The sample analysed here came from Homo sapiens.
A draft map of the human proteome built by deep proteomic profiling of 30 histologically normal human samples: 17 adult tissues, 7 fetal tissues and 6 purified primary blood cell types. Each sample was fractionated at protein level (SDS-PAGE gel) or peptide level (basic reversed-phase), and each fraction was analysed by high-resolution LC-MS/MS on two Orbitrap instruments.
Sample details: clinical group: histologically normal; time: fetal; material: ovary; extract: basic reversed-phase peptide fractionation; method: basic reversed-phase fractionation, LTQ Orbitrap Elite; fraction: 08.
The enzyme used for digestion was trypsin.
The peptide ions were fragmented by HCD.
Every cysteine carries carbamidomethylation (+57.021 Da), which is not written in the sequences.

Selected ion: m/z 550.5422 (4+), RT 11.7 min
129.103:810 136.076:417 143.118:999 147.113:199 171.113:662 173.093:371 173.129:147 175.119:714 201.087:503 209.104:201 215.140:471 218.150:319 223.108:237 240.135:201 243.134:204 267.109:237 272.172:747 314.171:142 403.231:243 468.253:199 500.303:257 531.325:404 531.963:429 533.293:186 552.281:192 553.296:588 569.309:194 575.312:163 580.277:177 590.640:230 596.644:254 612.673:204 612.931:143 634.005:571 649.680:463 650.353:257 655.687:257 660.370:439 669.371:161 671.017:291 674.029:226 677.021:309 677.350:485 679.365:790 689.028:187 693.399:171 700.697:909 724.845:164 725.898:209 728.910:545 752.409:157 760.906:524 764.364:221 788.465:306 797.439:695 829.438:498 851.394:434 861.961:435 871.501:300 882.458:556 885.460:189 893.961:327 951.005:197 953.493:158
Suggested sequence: VAEIEHAEKEKM(+15.99)KEKVER
Estimated confidence: confident, 99%
Not ruled out: none found
Mods: oxidation on M12; Calculated monoisotopic mass: 2198.1365 Da; Error: +1.4 ppm; Share of listed intensity explained: 45%; Bond coverage: 12 of 17; Protein: T-complex protein 1 subunit beta (CCT2, P78371); Position in protein: 264-281; Organism: Homo sapiens; Precursor neutral mass: 2198.140 Da; Order not fixed by the main ion series: A7-K11, V16-E17
Interpreted peaks:
129.103 810 none
136.076 417 none
143.118 999 a2
147.113 199 none
171.113 662 b2
173.093 371 none
173.129 147 none
175.119 714 y1
201.087 503 none
209.104 201 none
215.140 471 none
218.150 319 none
223.108 237 none
240.135 201 none
243.134 204 none
267.109 237 none
272.172 747 none
314.171 142 internal-AEI
403.231 243 y3
468.253 199 y7^2+
500.303 257 none
531.325 404 y4
531.963 429 none
533.293 186 none
552.281 192 none
553.296 588 y13^3+
569.309 194 none
575.312 163 none
580.277 177 none
590.640 230 none
596.644 254 none
612.673 204 none
612.931 143 none
634.005 571 y15^3+
649.680 463 none
650.353 257 none
655.687 257 none
660.370 439 y5
669.371 161 none
671.017 291 none
674.029 226 none
677.021 309 y16^3+
677.350 485 y16^3+ isotope
679.365 790 none
689.028 187 none
693.399 171 none
700.697 909 y17^3+
724.845 164 none
725.898 209 none
728.910 545 y12-CH4SO^2+
752.409 157 none
760.906 524 y12^2+
764.364 221 none
788.465 306 y6
797.439 695 y13-CH4SO^2+
829.438 498 y13^2+
851.394 434 none
861.961 435 y14-CH4SO^2+
871.501 300 y7-CH4SO
882.458 556 none
885.460 189 none
893.961 327 y14^2+
951.005 197 none
953.493 158 none